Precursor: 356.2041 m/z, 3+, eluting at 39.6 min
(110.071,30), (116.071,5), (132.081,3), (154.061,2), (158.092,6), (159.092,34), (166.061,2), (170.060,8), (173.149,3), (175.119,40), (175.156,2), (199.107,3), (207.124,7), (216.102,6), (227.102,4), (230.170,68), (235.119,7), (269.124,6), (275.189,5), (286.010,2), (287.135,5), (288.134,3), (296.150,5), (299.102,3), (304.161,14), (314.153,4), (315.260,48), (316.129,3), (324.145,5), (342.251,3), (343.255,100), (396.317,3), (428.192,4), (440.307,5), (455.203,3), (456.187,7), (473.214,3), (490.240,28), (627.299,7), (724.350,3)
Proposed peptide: [TMT6plex]-IPHPSMR (probable, 90%)
Theoretical neutral mass: 1065.5956 Da | Precursor error: -4.8 ppm | Matched intensity: 72% | Measured neutral mass: 1065.590 Da | Order not shown by the fragments: P4-M6
Fragment assignments: 175.12 y1, 490.24 y4, 627.30 y5, 314.15 y5 2+, 724.35 y6, 343.26 b1, 440.31 b2, 158.09 y1-NH3, 473.21 y4-NH3, 315.26 a1, 207.12 internal PH-CO, 235.12 internal PH, 316.13 internal PSM, 110.07 imm. H, 230.17 cleaved tag

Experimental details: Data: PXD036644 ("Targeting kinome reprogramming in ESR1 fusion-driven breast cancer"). Organisms in this study: Homo sapiens and Mus musculus. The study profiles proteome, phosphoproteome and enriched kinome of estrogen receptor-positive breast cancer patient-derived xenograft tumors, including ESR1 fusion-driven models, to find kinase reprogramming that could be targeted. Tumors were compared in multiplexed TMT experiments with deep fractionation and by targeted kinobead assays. Sample conditions: material: patient-derived xenograft tumor; clinical group: ER-positive breast cancer; fraction: 05. Digestion: trypsin. Measured on LTQ Orbitrap (HCD).